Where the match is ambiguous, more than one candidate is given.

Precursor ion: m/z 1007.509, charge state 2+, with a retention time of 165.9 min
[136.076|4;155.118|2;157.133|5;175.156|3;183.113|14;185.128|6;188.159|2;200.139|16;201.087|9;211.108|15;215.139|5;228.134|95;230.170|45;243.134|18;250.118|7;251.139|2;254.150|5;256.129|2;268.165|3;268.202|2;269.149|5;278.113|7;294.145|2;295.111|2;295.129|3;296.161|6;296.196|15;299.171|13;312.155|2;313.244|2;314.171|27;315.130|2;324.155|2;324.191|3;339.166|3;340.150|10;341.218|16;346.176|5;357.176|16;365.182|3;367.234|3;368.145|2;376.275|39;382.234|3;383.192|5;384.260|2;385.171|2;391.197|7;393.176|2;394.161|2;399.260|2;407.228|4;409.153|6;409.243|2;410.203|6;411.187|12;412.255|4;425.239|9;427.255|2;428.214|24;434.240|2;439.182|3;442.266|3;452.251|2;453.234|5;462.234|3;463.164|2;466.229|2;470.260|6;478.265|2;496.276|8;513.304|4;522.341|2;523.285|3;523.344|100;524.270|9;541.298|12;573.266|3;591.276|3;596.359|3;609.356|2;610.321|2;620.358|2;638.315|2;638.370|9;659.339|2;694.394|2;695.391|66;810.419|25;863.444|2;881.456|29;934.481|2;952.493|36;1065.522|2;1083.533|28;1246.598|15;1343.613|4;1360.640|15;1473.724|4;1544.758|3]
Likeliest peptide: LNLEAINYMAADGDFK(tmt), 0.99
Modifications: a TMT 6/10/11-plex tag on K16
Formula: C87[13C]4H141N20[15N]O28S
Monoisotopic mass: 2013.0080 Da
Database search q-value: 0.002
Labelled peaks: y2 (523.344), b2 (228.134), y4 (695.391), cleaved tag (230.170), y1 (376.275), y7 (952.493), y6 (881.456), y8 (1083.533), int. LEA (314.171), y5 (810.419), int. NLEA (428.214), int. LE (243.134), b3 (341.218), a2 (200.139), int. NLE (357.176), y9 (1246.598), b2-NH3 (211.108), y10 (1360.640), int. AIN (299.171), b5 (541.298), b5-NH3 (524.270), y3 (638.370), int. EA (201.087), int. INY (391.197), int. NY (278.113), int. NY-CO (250.118), b4 (470.260), int. NYM (409.153), int. AI (185.128), int. LEA-H2O (296.161), b4-NH3 (453.234), int. AI-CO (157.133), int. LE-CO (215.139), y11 (1473.724), imm. Y (136.076), y10-NH3 (1343.613), a5 (513.304), int. AINY (462.234), b3-NH3 (324.191), y12 (1544.758), b5-H2O (523.285), int. NLE-H2O (339.166), a4 (442.266), y7-H2O (934.481), int. LEAI (427.255), y6-H2O (863.444), int. AADG (315.130), y3-H2O (620.358), y8-H2O (1065.522), b4-H2O (452.251), int. YM (295.111)

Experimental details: Origin (species): Homo sapiens. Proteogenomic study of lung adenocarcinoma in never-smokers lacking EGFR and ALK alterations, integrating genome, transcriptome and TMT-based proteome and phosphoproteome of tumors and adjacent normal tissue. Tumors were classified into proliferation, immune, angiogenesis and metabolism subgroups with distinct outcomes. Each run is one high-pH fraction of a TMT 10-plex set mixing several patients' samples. Recorded for this sample: material: lung tissue; clinical group: never-smoker lung adenocarcinoma without EGFR or ALK alteration; extract: tryptic peptides, high-pH reversed-phase fraction, global proteome; fraction: 9. The digest was prepared with trypsin. The fragmentation method was HCD, and the measurements were made on Q Exactive.